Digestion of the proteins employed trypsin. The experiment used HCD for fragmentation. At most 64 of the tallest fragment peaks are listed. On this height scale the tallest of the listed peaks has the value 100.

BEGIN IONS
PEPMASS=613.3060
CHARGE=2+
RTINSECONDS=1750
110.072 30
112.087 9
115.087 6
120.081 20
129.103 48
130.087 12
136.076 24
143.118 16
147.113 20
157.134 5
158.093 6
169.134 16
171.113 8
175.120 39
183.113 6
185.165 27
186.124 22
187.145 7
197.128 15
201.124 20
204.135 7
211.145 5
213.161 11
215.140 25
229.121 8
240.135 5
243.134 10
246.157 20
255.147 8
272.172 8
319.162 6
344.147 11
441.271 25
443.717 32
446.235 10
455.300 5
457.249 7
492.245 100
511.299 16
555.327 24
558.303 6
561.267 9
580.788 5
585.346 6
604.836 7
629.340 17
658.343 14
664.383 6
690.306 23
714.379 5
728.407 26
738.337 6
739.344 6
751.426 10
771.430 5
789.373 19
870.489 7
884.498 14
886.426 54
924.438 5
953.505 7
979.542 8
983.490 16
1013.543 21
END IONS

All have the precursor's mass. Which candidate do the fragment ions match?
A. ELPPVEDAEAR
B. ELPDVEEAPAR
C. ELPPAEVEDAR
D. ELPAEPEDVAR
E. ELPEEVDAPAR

A, ELPPVEDAEAR. b and y ions matched: 11 for A, 7 for B, 8 for C, 7 for D and 7 for E.

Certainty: 99%
Peak annotations:
112.087 immonium R-NH3
158.093 y1-NH3
175.120 y1
215.140 a2
243.134 b2
246.157 y2
344.147 int VED
443.717 y8++
446.235 y4
492.245 y9++
561.267 y5
690.306 y6
789.373 y7
886.426 y8
983.490 y9